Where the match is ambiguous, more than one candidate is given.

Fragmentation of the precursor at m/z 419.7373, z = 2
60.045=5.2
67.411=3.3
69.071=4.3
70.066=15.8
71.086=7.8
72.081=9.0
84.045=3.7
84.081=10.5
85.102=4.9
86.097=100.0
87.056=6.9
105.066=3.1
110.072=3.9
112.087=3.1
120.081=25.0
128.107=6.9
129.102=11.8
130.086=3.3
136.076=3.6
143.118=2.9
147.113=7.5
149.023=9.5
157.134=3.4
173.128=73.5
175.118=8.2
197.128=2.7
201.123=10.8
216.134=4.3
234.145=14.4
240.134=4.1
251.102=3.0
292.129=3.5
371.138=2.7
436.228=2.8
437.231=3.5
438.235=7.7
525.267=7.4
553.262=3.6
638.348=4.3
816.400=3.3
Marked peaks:
y1: 147.113
y2: 234.145
y4: 438.235
y5: 525.267
y6: 638.348
b2: 201.123
y1-18: 129.102
y1-17: 130.086
y2-18: 216.134
a1: 60.045
a2: 173.128
int. SGF: 292.129
imm(K-17): 84.081
imm(L/I): 86.097
imm(F): 120.081
Best candidate: SLLSGFSK [tentative] or SILSGFSK [tentative]
Measured neutral mass: 837.460 Da

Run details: Digest: trypsin. Fragmentation was done with HCD.